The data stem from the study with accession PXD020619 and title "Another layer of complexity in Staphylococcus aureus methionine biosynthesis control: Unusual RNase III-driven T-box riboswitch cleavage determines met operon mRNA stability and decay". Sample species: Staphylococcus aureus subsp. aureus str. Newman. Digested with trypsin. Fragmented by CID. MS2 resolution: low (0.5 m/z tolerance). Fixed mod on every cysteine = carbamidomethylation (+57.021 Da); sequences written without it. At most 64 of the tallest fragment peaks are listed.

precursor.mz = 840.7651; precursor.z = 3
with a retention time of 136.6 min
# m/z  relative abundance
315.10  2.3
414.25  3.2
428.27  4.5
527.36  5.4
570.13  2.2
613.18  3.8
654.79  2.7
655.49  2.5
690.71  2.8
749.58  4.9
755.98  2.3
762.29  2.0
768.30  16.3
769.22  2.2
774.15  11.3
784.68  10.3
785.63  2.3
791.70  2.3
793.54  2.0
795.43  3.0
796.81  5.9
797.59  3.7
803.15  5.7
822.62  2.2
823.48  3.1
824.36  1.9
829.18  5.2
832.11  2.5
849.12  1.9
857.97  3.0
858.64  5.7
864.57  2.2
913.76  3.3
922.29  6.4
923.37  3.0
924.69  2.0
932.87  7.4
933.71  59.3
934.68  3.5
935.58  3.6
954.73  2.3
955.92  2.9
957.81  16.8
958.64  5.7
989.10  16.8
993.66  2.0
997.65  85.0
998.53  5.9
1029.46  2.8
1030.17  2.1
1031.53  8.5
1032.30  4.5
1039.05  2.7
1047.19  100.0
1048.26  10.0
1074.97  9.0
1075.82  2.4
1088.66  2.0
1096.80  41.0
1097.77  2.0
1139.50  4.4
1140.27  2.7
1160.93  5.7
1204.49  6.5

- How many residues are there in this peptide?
  It has 21 residues.

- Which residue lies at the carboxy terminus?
  Arginine, written R.

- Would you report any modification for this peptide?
  Yes. Modification entry: a heavy SILAC label on K17 and a heavy SILAC label on R21.

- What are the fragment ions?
  y17++ at 1047.19, y16++ at 997.65, y15++ at 933.71, y18++ at 1096.80, y19-H2O+++ at 768.30, y19+++ at 774.15, b14-H2O++ at 784.68, y8-NH3 at 1031.53, b5 at 527.36, y5 at 749.58, b4 at 428.27, y7 at 935.58, b7-H2O at 823.48, b6 at 655.49, b17++ at 954.73, y6 at 864.57, b14++ at 793.54, b7-H2O 13C at 824.36

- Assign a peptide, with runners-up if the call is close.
  * ISQVVQWSNVAMEIADK[Label:13C(6)15N(2)]WQNR[Label:13C(6)15N(4)] | 99%

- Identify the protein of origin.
  UPF0478 protein SAV1739 (SAV1739, Q99TC5), residues 115 to 135.